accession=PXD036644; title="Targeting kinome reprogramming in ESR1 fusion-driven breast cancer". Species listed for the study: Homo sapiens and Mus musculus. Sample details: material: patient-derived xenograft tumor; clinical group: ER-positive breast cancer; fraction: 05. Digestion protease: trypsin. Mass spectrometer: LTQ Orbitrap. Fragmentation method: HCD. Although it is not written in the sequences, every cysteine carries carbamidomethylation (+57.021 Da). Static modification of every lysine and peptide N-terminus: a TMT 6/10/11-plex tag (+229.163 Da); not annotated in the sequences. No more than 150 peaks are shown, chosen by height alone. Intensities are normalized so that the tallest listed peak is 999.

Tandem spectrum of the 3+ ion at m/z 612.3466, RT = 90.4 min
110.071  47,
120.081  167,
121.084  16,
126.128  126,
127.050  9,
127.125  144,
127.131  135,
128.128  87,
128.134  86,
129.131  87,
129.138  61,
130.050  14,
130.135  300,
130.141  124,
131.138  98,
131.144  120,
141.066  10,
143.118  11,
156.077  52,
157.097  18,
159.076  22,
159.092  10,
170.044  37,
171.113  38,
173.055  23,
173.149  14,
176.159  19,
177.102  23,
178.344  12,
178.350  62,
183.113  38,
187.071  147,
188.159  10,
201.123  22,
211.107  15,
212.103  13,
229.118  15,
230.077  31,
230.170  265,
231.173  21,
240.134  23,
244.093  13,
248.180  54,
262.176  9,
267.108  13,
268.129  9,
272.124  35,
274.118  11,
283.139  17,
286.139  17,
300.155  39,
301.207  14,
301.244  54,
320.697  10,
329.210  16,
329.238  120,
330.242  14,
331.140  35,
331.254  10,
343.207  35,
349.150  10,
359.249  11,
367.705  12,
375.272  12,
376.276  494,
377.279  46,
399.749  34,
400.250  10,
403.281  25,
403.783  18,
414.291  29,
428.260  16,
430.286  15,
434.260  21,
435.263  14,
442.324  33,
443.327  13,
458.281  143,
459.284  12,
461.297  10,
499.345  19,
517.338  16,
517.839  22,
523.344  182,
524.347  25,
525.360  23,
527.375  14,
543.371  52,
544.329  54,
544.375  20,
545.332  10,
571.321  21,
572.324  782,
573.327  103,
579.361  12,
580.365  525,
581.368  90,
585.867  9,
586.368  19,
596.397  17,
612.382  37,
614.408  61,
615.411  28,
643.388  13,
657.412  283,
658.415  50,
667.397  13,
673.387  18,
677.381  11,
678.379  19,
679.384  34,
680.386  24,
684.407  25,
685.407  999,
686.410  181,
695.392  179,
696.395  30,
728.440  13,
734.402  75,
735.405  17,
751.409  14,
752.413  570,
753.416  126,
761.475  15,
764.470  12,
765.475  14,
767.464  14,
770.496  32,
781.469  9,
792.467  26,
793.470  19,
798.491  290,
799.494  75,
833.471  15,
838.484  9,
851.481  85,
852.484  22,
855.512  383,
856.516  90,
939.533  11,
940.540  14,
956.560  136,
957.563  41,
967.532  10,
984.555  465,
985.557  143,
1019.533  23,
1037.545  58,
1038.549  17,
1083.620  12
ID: VENILGEVGDGFK
Match probability: 99%
Modified residues: only the fixed ones
Monoisotopic mass: 1834.0242 Da
Bonds covered: 12 of 12
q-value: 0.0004
Organism: Homo sapiens
Peptide ends: one end was not made by the enzyme
Residues whose order the peaks leave open: none
Assigned peaks: 120.081 = Imm-F, 121.084 = Imm-F M+1, 126.128 = reporter ion, 127.125 = reporter ion, 127.131 = reporter ion, 128.128 = reporter ion, 128.134 = reporter ion, 129.131 = reporter ion, 129.138 = reporter ion, 130.135 = reporter ion, 130.141 = reporter ion, 131.138 = reporter ion, 131.144 = reporter ion, 143.118 = internal LG-CO, 157.097 = internal VG, 159.076 = internal GE-CO, 171.113 = internal LG, 173.055 = internal GD, 187.071 = internal GE, 201.123 = internal EV-CO, 211.107 = internal EV-H2O, 229.118 = internal EV, 230.077 = internal GDG, 230.170 = tag ion, 231.173 = tag ion M+1, 244.093 = internal EN, 262.176 = y2++, 268.129 = internal GEV-H2O, 272.124 = internal VGD, 286.139 = internal GEV, 300.155 = internal LGE, 301.244 = a1, 329.238 = b1, 330.242 = b1 M+1, 359.249 = y1-NH3, 367.705 = y5-H2O++, 376.276 = y1, 377.279 = y1 M+1, 430.286 = a2, 458.281 = b2, 459.284 = b2 M+1, 523.344 = y2, 524.347 = y2 M+1, 544.329 = a3, 545.332 = a3 M+1, 572.324 = b3, 573.327 = b3 M+1, 580.365 = y3, 581.368 = y3 M+1, 657.412 = a4, 658.415 = a4 M+1, 667.397 = b4-H2O, 677.381 = y4-H2O, 685.407 = b4, 686.410 = b4 M+1, 695.392 = y4, 696.395 = y4 M+1, 734.402 = y5-H2O, 735.405 = y5-H2O M+1, 752.413 = y5, 753.416 = y5 M+1, 770.496 = a5, 781.469 = b5-NH3, 798.491 = b5, 799.494 = b5 M+1, 833.471 = y6-H2O, 838.484 = b6-NH3, 851.481 = y6, 852.484 = y6 M+1, 855.512 = b6, 856.516 = b6 M+1, 956.560 = a7, 957.563 = a7 M+1, 967.532 = b7-NH3, 984.555 = b7, 985.557 = b7 M+1, 1019.533 = y8-H2O, 1037.545 = y8, 1038.549 = y8 M+1, 1083.620 = b8